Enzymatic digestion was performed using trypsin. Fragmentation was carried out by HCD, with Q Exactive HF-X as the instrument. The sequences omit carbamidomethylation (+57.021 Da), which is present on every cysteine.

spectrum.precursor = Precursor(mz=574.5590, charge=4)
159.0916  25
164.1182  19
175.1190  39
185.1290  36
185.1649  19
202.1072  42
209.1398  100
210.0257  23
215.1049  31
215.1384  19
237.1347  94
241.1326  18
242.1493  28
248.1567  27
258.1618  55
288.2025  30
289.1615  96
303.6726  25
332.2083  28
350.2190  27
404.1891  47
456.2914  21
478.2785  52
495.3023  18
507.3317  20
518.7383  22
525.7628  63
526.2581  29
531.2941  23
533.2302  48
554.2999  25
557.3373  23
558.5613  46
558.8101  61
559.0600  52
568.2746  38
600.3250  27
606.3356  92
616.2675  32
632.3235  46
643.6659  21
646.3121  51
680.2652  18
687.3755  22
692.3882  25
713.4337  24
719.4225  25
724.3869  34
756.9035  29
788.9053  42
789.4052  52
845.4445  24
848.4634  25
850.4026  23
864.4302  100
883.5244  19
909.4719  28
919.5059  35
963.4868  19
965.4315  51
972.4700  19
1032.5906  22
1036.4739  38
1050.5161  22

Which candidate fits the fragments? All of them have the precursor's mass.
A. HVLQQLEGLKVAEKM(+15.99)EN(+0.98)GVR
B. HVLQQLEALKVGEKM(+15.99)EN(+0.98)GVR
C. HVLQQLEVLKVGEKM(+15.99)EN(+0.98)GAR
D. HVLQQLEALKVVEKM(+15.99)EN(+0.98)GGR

Choice D (HVLQQLEALKVVEKM(+15.99)EN(+0.98)GGR). In terms of matched b and y ions, the counts are 13 for A, 19 for B, 12 for C and 22 for D.

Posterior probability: 99%
What each peak is:
175.1190  y(1)
185.1290  int. AL
209.1398  a(2)
237.1347  b(2)
242.1493  int. LQ
289.1615  y(3)
303.6726  b(5)++
332.2083  b(3)-H2O
350.2190  b(3)
404.1891  y(4)
478.2785  b(4)
518.7383  y(9)++
533.2302  y(5)
558.5613  prec-CH4SO++++
558.8101  prec-CH4SO++++ isotope
559.0600  prec-CH4SO++++ 2nd isotope
568.2746  y(10)++
600.3250  y(11)-CH4SO++
606.3356  b(5)
616.2675  y(6)-CH4SO
632.3235  y(11)++
680.2652  y(6)
692.3882  y(13)-CH4SO++
719.4225  b(6)
724.3869  y(13)++
756.9035  y(14)-CH4SO++
788.9053  y(14)++
789.4052  y(14)++ isotope
845.4445  y(15)++
848.4634  b(7)
909.4719  y(16)++
919.5059  b(8)
972.4700  y(9)-CH4SO
1032.5906  b(9)
1036.4739  y(9)